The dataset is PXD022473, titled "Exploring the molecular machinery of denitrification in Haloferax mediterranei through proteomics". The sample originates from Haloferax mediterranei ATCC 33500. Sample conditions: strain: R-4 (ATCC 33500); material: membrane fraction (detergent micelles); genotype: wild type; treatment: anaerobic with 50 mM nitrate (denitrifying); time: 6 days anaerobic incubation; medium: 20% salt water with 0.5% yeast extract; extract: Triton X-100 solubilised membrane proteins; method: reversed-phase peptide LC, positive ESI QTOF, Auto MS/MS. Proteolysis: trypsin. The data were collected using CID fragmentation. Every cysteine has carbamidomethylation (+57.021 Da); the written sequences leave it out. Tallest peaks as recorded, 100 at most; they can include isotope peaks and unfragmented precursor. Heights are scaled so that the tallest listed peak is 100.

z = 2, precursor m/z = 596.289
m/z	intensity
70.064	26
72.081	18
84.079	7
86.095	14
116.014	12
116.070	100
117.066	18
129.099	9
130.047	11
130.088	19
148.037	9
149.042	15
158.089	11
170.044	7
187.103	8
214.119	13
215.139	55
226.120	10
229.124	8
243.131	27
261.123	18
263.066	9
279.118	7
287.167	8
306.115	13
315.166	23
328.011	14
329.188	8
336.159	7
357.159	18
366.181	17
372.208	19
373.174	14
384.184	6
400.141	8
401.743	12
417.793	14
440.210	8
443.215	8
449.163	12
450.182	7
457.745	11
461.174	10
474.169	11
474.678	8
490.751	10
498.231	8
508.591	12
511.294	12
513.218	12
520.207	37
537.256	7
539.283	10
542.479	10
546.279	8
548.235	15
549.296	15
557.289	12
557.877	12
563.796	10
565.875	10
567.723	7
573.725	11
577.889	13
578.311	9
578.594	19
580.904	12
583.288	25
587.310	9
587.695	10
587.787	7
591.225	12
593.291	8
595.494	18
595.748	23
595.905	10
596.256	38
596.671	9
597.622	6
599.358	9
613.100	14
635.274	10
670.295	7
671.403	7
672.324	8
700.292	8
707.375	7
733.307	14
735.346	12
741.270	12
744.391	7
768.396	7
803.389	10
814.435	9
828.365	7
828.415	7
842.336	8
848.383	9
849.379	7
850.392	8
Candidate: EITGGVSVADM(ox)P [probable, 90%]
Modifications: oxidation on M11
Molecular formula: C49H82N12O20S
Calculated mass: 1190.5489 Da
Bond coverage: 7 of 11
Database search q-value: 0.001
Source protein: ABC-type iron(III) transport system,substrate-binding protein (sfuA, I3R5I9)
Measured neutral mass: 1190.563 Da
Order not shown by the fragments: E1-I2, G4-V6, D10-M11
Annotated peaks: 70.064 Imm-P; 72.081 Imm-V; 86.095 Imm-L/I; 116.070 y1; 214.119 internal GGV; 215.139 a2; 243.131 b2; 315.166 internal TGGV; 440.210 b5-H2O; 449.163 y4; 539.283 b6-H2O; 548.235 y5; 557.289 b6; 635.274 y6; 814.435 b9; 848.383 y9; 849.379 y9 iso1